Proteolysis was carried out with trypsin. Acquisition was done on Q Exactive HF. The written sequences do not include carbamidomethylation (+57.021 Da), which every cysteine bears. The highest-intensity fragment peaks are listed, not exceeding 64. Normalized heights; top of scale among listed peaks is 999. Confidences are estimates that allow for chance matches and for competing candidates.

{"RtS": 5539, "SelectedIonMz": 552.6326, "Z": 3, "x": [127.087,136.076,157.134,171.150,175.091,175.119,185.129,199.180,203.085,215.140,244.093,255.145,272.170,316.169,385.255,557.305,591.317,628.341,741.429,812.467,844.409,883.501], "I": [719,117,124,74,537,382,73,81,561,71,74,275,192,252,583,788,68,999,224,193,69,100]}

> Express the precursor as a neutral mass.
First m/z − 1.00728, then × 3: 1654.876 Da.

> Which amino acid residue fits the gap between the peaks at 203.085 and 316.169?
gap=113.084; residue=leucine or isoleucine (L/I); residue mass=113.084

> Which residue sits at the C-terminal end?
It is arginine (R).

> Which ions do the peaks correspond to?
m/z 175.119: y1
m/z 272.170: y2
m/z 385.255: y3
m/z 557.305: y5
m/z 628.341: y6
m/z 741.429: y7
m/z 812.467: y8
m/z 883.501: y9
m/z 203.085: b2
m/z 316.169: b3
m/z 255.145: y2-NH3
m/z 175.091: a2
m/z 157.134: internal-AI-CO
m/z 185.129: internal-AI
m/z 215.140: internal-LT
m/z 244.093: internal-DGA

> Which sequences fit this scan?
* AMLLTDGAAAIAGDLPR (confidence 0.99)

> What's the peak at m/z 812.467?
m/z 812.467 = y8; the last 8 residues (AIAGDLPR), charge 1+.

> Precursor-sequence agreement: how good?
Calc. m/z 552.6310, error +2.9 ppm.

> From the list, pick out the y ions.
y1, y2, y3, y5, y6, y7, y8 and y9.

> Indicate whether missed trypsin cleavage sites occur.
No.